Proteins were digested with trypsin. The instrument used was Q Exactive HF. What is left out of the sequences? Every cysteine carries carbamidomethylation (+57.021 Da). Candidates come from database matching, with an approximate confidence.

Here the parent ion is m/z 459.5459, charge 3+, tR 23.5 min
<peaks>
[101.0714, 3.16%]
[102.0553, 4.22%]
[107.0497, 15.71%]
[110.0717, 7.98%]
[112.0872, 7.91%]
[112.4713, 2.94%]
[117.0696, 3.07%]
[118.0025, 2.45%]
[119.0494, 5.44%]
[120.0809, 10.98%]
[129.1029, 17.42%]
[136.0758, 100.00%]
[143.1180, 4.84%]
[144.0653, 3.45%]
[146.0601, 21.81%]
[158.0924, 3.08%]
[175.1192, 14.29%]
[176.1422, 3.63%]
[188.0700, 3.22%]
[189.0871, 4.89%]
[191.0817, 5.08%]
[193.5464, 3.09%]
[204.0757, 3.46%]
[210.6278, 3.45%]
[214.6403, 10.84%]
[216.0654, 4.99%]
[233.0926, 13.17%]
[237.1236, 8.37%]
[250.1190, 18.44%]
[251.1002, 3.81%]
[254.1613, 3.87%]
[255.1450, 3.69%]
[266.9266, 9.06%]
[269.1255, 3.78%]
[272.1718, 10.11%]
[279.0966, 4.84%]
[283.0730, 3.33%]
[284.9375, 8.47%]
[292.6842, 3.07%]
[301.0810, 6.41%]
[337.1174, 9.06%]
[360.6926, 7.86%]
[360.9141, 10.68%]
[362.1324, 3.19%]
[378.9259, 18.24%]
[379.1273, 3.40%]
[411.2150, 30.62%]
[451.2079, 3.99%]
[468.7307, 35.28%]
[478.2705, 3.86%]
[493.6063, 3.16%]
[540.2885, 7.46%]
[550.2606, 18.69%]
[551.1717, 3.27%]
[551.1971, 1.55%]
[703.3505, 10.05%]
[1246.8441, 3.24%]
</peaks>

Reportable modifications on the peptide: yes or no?
The answer is no.

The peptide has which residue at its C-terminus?
Arginine (R).

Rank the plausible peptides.
NYYDTYERPR (confident)

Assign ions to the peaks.
* 102.06 = imm E
* 112.09 = imm R-NH3
* 136.08 = imm Y
* 158.09 = y1-NH3
* 175.12 = y1
* 214.64 = y3++
* 250.12 = a2
* 254.16 = y2-H2O
* 255.15 = y2-NH3
* 272.17 = y2
* 279.10 = internal-YD
* 360.69 = y5++
* 411.22 = y6++
* 468.73 = y7++
* 540.29 = y4-NH3
* 550.26 = y8++
* 703.35 = y5-NH3